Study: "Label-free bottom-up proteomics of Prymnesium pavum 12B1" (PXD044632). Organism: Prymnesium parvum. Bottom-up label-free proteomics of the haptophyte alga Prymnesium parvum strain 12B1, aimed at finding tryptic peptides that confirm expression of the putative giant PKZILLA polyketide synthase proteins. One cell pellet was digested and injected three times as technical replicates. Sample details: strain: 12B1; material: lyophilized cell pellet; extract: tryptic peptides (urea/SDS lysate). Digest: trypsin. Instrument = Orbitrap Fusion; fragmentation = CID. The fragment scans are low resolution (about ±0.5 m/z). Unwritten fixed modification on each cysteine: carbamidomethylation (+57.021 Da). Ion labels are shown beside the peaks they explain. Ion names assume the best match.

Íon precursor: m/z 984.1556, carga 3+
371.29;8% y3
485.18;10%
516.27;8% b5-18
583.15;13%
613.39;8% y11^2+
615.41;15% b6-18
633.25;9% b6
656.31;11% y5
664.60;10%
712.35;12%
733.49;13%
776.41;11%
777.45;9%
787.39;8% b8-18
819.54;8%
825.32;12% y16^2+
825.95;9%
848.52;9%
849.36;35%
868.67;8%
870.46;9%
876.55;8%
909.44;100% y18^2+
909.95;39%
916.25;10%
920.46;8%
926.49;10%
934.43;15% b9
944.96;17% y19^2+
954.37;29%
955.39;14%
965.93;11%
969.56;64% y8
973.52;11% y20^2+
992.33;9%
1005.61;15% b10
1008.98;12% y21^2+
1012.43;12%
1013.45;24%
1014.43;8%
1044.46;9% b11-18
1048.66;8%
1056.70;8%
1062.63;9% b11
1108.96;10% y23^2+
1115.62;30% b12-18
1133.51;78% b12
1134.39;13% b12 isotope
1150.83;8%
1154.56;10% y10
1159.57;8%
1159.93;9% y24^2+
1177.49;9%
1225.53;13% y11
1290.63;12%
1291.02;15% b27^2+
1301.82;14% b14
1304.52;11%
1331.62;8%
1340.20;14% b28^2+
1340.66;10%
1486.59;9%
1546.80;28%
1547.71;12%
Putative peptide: FVDATVTAEAGAPAGPGNVAGQPDTWVVPR
Confidence: good
Alternative assignments: -
PTMs: none
Elemental formula: C131H200N36O42
Calculated mass: 2949.4621 Da
Mass error: -5.8 ppm
Intensity explained: 53%
Bonds covered: 13 of 29
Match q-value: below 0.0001
Measured neutral mass: 2949.445 Da
Order not fixed by the main ion series: F1-V6, A8-E9, P13-A14, G15-V19, G21-Q22, P23-T25, W26-V27, P29-R30